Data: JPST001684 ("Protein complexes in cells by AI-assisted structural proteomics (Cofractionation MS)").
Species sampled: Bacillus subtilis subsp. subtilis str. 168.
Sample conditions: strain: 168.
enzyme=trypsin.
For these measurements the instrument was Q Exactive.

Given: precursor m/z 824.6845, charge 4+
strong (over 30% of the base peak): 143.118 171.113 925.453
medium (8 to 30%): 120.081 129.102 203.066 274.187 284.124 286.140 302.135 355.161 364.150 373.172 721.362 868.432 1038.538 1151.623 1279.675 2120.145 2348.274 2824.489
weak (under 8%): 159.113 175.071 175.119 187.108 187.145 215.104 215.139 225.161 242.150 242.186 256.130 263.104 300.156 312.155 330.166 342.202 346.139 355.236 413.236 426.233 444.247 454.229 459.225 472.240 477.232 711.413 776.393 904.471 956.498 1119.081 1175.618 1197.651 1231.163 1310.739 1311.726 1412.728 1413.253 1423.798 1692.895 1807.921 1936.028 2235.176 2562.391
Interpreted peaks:
  175.119 y1 +R
  274.187 y2 +V
  721.362 y6
  868.432 y7 +F
  925.453 y8 +G
  1038.538 y9 +I
  1151.623 y10 +L
  1279.675 y11 +Q
  1692.895 y15
  1807.921 y16 +N(deam)
  904.471 y16^2+
  1936.028 y17 +K
  2120.145 y19 +AL
  2235.176 y20 +D
  2348.274 y21 +L
  2562.391 y23 +TI
  2824.489 y25 +FD
  171.113 b2 +AV
  286.140 b3 +D
  373.172 b4 +S
  472.240 b5 +V
  355.161 b4-18
  454.229 b5-18
  143.118 a2
  444.247 a5
  159.113 int. SV-28
  175.071 int. DS-28
  187.108 int. SV
  187.145 int. TI-28
  203.066 int. DS
  215.104 int. VD
  215.139 int. TI
  242.150 int. IQ
  242.186 int. LK
  263.104 int. FD
  284.124 int. VDS-18
  300.156 int. LDA
  302.135 int. VDS
  312.155 int. DTI-18
  330.166 int. DTI
  342.202 int. ILD
  346.139 int. FDT-18
  355.236 int. IQL
  364.150 int. FDT
  413.236 int. ILDA
  477.232 int. FDTI
  120.081 immonium F
Match: AVDSVFDTILDALKN(deam)GDKIQLIGFGNFEVR
ID confidence: good
Also possible: none
Modifications: deamidation on N15 | Formula: C149H235N37O47 | Mass error: -1.4 ppm | Bonds covered: 19 of 29 | Protein match: DNA-binding protein HU 1 (hbs, P08821) | Measured neutral mass: 3294.709 Da | Order taken from the database: A1-V2, F6-D7, T8-I9, A12-L13, G16-I19, G25-E28